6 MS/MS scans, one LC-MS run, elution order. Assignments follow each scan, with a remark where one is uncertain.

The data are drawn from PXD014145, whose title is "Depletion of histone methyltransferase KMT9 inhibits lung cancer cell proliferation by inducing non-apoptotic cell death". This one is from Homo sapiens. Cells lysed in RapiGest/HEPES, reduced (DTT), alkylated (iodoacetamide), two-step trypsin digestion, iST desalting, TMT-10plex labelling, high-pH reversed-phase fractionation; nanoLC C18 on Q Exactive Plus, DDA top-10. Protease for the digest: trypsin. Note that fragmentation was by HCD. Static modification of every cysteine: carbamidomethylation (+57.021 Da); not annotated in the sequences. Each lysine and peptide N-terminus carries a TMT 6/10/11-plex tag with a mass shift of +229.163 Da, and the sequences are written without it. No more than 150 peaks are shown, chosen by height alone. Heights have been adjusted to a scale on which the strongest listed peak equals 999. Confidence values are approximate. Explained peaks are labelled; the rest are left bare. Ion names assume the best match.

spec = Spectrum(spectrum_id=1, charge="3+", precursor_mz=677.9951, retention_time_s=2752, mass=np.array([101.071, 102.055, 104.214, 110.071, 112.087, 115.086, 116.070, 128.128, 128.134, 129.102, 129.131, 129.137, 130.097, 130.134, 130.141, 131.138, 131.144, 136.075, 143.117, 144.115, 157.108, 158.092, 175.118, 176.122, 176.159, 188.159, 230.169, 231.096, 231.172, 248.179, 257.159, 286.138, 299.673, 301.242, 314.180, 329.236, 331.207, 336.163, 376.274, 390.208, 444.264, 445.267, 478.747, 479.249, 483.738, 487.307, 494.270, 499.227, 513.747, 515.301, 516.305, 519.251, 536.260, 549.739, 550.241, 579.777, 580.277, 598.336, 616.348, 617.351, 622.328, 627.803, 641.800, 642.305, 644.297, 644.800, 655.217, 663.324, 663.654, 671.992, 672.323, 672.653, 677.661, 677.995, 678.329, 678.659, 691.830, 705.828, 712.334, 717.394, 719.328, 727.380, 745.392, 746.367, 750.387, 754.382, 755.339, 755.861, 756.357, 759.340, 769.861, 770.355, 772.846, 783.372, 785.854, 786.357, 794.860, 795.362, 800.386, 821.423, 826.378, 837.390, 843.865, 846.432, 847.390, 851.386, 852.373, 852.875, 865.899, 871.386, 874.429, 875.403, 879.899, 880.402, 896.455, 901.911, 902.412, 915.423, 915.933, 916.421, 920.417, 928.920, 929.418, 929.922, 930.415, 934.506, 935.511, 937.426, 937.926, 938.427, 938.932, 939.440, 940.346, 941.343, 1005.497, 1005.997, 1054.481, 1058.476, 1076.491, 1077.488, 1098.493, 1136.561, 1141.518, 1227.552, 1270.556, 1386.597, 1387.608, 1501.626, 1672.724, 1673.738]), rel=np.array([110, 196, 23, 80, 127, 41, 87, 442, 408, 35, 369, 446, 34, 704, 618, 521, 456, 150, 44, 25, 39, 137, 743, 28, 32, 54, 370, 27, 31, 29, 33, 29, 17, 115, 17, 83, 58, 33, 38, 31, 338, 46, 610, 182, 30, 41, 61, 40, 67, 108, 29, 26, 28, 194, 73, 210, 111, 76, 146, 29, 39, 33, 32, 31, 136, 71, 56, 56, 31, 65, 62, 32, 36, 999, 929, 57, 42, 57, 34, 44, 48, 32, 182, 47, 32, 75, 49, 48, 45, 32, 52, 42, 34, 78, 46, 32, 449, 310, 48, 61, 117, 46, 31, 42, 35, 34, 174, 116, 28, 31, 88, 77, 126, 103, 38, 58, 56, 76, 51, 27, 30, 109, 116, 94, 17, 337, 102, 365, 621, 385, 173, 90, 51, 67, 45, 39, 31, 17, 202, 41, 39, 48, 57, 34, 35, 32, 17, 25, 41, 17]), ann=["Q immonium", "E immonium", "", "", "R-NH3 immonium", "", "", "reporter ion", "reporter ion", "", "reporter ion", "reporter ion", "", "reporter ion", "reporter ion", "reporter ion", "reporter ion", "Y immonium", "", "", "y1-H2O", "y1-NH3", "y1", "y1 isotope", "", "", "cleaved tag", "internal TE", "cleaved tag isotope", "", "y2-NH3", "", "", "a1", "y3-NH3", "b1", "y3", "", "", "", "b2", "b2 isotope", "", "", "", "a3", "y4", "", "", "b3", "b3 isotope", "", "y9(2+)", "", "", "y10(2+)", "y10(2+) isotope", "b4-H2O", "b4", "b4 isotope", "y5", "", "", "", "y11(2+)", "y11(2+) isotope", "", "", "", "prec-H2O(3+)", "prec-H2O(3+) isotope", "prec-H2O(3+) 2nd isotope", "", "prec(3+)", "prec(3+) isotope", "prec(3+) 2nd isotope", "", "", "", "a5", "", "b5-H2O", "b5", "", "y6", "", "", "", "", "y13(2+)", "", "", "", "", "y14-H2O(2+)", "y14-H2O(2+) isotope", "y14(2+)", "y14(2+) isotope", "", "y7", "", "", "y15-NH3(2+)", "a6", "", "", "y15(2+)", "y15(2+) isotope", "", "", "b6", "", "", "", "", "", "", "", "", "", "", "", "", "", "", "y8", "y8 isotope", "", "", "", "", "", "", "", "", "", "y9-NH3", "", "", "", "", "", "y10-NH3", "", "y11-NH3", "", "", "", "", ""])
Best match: VDATEESDLAQQYGVR with a sodium ion in place of a proton (+21.982 Da) (unlocalised) (probable, 90%)
Taxon: Homo sapiens; Observed mass: 2030.963 Da

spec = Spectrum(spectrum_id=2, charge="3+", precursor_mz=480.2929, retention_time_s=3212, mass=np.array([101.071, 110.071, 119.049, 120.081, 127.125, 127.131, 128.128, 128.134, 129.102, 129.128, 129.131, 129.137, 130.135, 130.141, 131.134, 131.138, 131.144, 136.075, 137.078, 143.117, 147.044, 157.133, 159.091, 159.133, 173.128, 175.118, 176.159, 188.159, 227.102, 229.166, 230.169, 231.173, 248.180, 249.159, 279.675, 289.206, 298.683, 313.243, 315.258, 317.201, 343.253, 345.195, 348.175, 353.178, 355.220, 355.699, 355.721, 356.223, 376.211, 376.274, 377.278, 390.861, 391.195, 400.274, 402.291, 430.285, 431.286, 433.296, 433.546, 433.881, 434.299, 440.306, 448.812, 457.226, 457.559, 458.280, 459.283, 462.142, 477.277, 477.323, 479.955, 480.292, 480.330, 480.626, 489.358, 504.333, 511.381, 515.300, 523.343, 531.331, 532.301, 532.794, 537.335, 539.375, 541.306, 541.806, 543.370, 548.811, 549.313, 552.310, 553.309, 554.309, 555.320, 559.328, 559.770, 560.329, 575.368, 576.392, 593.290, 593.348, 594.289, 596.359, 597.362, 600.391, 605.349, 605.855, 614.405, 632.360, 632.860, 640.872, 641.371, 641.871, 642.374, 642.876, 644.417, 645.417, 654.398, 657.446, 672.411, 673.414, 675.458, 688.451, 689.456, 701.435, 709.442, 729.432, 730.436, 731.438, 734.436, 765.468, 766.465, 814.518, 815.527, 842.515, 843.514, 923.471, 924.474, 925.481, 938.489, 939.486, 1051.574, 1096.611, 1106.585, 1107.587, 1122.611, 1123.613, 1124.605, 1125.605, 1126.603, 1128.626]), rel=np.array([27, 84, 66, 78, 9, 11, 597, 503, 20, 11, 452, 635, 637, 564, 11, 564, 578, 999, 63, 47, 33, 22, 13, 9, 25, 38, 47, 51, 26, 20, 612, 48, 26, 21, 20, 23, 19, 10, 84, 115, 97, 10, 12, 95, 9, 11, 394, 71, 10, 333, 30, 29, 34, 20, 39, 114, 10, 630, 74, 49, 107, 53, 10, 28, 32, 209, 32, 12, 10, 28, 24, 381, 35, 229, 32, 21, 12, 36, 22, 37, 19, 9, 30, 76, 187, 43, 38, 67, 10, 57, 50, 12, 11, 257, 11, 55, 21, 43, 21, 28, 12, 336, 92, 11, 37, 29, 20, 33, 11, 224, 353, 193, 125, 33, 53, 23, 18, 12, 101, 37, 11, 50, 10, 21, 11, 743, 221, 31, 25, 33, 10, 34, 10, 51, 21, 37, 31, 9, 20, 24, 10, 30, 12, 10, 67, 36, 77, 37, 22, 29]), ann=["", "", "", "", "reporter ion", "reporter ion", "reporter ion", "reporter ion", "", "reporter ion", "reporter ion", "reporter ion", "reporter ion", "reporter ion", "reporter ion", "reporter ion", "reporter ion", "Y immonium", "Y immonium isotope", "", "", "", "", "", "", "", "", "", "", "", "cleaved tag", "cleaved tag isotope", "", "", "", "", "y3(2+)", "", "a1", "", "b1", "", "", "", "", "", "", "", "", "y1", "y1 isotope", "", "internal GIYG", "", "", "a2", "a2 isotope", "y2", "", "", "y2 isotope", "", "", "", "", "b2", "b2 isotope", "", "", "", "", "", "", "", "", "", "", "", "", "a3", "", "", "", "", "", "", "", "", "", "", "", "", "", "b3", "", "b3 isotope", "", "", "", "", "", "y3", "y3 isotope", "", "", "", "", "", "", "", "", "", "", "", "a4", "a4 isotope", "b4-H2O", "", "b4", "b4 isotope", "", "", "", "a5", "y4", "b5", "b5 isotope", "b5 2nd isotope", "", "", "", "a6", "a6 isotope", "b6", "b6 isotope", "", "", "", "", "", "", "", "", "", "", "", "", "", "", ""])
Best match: IDTLGIYGK picked at isotope +1 (probable, 90%)
Modified residues: only the fixed ones; Formula: C61[13C]8H114N12[15N]2O18; Calculated monoisotopic mass: 1436.8645 Da; Bond coverage: 8 of 8; Taxon: Homo sapiens; Observed mass: 1437.857 Da (M+1 peak)

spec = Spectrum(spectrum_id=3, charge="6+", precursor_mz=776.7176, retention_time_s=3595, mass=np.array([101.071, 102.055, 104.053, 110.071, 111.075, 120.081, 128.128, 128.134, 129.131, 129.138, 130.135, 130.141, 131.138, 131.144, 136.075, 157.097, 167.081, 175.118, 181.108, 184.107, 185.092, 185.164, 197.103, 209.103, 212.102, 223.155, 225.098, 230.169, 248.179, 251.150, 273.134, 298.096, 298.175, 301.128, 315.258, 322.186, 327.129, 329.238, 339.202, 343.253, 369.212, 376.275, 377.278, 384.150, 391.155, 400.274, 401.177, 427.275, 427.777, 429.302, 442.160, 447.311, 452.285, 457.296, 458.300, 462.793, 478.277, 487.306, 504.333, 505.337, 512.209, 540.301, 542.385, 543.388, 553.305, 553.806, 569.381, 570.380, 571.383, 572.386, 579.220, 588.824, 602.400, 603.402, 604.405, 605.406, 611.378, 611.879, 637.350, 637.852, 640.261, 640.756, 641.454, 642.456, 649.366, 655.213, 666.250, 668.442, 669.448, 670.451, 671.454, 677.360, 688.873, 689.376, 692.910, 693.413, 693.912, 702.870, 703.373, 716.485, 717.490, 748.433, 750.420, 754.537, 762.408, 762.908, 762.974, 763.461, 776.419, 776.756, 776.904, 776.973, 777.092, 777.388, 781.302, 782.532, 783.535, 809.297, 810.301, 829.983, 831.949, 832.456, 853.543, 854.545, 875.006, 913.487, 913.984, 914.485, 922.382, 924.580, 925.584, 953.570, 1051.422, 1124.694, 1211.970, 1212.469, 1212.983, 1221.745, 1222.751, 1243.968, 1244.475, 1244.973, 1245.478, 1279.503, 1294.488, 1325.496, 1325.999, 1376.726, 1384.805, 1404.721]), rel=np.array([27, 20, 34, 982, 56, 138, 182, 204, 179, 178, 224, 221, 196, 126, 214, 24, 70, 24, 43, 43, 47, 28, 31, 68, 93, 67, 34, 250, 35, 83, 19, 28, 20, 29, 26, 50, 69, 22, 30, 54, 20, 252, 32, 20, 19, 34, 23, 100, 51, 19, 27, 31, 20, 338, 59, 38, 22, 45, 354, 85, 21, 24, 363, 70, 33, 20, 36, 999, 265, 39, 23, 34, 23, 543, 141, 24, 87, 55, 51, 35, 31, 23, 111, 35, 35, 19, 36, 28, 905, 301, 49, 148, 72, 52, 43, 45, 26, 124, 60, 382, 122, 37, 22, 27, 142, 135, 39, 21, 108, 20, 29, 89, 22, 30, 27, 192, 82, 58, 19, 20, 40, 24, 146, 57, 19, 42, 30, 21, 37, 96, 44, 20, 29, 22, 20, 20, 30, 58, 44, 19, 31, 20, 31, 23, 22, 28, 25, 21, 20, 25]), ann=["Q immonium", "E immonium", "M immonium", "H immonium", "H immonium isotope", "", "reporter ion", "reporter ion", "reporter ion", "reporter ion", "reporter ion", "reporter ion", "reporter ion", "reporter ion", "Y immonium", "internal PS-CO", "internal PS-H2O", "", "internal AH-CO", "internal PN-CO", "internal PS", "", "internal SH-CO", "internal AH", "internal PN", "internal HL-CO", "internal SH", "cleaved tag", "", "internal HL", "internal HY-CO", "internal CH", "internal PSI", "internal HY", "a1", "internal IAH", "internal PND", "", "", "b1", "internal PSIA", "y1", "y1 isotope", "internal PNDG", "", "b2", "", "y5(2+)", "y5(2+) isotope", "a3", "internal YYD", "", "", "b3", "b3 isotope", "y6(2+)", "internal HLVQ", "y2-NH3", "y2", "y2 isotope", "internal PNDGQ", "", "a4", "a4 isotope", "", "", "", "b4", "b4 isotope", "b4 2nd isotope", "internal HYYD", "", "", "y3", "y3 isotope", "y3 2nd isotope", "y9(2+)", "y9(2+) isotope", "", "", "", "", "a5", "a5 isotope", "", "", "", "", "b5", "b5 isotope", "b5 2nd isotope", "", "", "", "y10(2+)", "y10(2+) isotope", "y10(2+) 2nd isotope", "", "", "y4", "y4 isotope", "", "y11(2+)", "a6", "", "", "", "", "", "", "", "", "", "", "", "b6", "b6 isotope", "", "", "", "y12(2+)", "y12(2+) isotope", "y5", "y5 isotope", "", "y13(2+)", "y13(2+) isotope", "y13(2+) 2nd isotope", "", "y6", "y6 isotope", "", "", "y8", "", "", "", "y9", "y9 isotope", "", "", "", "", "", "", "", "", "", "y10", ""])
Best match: LGGIVLPNDGQCHLEN(+0.98)NM(+15.99)YTMSHYYDYPSIAHLVQK picked at isotope +2 (outside chance, 25%); or LGGIVLPN(+0.98)DGQCHLENNM(+15.99)YTMSHYYDYPSIAHLVQK picked at isotope +2 (outside chance, 25%); or LGGIVLPNDGQCHLENN(+0.98)M(+15.99)YTMSHYYDYPSIAHLVQK picked at isotope +2 (outside chance, 15%); or LGGIVLPNDGQCHLENNM(+15.99)YTMSHYYDYPSIAHLVQK picked at isotope +3 (outside chance, 10%)
Either deamidation, or the instrument picked a heavier isotope.
Observed mass: 4654.262 Da (M+2 peak)

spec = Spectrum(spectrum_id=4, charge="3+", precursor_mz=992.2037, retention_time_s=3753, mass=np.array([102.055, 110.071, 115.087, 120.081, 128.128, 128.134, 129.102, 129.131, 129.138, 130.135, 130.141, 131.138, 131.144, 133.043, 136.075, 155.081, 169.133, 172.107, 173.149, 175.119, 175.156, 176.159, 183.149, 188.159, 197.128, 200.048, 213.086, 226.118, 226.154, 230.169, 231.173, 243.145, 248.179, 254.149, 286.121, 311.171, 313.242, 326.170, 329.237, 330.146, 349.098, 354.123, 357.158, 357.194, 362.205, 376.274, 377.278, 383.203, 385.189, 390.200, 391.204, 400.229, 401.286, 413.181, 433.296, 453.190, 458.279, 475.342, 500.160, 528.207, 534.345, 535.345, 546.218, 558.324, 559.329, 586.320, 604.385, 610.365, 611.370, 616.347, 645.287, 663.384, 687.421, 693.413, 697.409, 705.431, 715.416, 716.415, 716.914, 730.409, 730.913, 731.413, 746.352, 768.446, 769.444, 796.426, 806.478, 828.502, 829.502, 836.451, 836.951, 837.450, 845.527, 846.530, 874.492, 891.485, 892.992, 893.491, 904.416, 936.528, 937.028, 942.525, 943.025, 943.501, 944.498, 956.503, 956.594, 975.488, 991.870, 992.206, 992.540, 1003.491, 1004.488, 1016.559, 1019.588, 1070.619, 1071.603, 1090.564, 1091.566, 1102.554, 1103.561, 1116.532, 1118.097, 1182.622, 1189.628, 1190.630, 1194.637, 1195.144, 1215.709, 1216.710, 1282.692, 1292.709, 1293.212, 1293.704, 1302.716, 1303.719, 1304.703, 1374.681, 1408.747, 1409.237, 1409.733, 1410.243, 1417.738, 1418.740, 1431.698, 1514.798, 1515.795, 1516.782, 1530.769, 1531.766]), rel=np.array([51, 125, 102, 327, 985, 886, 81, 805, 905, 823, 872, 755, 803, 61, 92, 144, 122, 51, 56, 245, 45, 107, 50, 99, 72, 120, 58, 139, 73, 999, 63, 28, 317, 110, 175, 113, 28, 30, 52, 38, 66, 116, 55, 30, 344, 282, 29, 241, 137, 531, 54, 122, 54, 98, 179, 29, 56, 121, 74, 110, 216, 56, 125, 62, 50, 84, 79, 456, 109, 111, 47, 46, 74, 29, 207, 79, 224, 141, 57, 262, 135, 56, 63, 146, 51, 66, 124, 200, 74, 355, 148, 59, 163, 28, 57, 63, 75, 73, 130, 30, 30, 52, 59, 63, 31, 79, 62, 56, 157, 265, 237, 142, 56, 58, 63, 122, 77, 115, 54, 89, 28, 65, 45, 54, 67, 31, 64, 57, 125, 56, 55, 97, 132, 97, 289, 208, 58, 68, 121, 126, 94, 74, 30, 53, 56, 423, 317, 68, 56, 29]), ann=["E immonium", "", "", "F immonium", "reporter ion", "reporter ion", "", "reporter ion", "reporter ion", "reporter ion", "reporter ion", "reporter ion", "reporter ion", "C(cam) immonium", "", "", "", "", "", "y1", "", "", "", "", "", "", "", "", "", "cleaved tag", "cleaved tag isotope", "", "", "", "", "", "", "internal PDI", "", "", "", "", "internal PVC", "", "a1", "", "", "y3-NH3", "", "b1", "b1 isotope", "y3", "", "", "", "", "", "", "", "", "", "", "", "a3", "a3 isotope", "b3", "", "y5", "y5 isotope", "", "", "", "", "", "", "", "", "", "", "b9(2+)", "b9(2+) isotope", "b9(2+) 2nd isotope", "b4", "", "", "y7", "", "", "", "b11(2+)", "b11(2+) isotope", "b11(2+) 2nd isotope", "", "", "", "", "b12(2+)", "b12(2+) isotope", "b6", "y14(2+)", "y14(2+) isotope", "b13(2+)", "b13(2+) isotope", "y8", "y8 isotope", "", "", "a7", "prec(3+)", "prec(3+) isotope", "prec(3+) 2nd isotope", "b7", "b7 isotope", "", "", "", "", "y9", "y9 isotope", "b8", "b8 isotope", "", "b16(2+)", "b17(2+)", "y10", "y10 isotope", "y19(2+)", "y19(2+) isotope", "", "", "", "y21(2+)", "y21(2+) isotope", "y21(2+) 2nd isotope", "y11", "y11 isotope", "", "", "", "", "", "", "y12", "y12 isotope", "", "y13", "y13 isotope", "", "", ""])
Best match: CPVCTGVVKPDIVFFGEPLPQR picked at isotope +1 (secure, 99%)
Modified residues: only the fixed ones; Formula: C130[13C]8H219N31[15N]2O35S2; Calculated monoisotopic mass: 2972.6022 Da; Bond coverage: 17 of 21; Taxon: Homo sapiens; Observed mass: 2973.589 Da (M+1 peak)

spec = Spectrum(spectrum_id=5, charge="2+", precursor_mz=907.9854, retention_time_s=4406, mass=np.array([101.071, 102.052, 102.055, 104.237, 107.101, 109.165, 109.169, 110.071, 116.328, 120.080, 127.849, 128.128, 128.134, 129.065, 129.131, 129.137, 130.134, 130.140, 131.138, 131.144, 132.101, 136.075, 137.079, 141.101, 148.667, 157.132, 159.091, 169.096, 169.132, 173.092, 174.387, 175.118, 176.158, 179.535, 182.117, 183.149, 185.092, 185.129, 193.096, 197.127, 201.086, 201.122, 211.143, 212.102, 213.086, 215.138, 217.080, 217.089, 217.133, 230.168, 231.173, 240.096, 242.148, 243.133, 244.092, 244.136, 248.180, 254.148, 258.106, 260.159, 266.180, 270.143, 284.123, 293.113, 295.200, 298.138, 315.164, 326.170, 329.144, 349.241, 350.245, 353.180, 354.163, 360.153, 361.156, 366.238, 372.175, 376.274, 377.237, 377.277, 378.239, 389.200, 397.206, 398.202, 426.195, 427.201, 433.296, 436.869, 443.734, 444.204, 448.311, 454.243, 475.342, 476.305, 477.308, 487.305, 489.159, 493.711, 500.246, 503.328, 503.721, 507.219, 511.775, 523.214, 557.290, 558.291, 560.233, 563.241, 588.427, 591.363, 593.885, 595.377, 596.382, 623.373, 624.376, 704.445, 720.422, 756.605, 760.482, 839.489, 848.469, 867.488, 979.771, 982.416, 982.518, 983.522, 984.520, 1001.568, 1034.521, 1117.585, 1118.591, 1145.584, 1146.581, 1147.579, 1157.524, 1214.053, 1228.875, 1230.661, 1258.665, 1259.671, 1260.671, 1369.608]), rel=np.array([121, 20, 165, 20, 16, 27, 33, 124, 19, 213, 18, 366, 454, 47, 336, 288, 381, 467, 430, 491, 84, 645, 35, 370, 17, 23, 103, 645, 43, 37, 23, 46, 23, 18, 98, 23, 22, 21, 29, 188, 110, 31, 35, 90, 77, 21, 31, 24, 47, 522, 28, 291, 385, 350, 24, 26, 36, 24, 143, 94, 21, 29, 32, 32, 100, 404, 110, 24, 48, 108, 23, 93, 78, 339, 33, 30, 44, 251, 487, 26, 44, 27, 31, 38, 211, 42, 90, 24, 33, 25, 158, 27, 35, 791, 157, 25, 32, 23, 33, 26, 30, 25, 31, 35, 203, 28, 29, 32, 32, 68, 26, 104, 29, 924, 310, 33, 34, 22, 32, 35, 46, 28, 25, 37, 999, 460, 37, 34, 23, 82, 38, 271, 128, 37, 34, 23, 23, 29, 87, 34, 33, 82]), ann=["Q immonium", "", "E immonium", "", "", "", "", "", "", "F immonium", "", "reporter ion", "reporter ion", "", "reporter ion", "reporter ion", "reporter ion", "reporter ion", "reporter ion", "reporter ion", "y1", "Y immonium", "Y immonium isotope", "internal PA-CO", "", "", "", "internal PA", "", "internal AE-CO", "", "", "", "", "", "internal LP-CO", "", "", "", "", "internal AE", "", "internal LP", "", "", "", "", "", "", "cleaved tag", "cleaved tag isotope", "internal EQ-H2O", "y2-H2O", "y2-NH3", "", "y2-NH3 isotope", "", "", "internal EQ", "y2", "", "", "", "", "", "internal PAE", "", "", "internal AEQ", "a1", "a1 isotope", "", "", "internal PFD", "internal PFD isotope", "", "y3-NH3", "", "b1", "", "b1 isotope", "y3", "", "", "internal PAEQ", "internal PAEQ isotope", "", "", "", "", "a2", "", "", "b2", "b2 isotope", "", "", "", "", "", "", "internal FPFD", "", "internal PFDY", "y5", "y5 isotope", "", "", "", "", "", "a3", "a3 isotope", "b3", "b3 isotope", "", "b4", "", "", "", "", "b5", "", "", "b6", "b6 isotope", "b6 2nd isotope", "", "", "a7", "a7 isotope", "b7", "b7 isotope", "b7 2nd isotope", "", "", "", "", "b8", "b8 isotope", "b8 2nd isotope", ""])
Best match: FVFPFDYLPAEQL (secure, 99%)
Modified residues: only the fixed ones; Formula: C88[13C]4H128N15[15N]O22; Calculated monoisotopic mass: 1813.9494 Da; Bond coverage: 11 of 12; Taxon: Homo sapiens; Observed mass: 1813.956 Da

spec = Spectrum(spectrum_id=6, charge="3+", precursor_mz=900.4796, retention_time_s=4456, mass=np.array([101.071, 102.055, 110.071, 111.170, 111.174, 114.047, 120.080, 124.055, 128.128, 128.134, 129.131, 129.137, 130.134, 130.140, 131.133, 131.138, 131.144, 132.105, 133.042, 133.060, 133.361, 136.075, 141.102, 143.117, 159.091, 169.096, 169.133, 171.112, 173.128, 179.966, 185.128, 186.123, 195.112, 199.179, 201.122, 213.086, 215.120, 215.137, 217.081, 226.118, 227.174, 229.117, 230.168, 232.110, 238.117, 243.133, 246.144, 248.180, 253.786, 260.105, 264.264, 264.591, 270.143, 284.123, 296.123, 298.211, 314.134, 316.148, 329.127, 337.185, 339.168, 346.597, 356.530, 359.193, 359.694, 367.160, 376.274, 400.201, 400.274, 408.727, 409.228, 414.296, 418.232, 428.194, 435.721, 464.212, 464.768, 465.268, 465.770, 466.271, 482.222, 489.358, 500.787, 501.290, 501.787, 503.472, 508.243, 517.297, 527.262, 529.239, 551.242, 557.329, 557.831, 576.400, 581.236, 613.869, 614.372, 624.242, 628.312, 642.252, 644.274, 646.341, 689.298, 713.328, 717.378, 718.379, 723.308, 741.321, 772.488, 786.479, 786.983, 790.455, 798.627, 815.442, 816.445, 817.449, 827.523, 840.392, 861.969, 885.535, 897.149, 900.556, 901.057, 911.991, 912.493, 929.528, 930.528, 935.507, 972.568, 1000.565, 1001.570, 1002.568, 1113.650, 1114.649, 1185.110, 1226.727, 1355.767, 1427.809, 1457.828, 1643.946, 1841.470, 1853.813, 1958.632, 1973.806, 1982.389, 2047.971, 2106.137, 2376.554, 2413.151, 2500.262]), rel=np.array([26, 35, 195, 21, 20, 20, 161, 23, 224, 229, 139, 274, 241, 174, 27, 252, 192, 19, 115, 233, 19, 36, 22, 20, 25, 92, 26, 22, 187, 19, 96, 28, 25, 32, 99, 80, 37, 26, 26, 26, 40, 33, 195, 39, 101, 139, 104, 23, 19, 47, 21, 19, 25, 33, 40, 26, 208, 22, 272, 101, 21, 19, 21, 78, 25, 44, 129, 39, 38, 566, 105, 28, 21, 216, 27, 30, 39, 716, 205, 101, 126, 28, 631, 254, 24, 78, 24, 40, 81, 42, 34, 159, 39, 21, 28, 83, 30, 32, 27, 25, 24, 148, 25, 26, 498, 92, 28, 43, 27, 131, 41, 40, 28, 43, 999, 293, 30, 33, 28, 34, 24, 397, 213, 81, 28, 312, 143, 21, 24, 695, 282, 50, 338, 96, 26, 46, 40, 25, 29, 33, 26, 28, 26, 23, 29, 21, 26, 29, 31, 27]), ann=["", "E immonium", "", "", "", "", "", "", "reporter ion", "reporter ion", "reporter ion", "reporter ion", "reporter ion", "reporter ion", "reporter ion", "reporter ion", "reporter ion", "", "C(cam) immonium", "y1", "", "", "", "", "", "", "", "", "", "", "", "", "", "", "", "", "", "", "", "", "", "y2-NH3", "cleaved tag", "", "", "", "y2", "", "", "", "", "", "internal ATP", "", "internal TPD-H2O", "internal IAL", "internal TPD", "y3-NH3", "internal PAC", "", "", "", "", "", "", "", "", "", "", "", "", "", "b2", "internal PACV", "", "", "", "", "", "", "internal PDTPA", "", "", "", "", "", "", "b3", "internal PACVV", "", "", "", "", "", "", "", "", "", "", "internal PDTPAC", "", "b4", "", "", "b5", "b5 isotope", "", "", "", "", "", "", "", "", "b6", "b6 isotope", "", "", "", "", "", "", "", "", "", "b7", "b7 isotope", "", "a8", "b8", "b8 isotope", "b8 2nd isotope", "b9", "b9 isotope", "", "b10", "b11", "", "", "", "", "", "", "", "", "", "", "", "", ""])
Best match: MGVEAVIALLEATPDTPACVVSLN (probable, 90%)
Modified residues: only the fixed ones; Formula: C115[13C]4H200N27[15N]O38S2; Calculated monoisotopic mass: 2698.4124 Da; Bond coverage: 12 of 23; Taxon: Homo sapiens; Observed mass: 2698.417 Da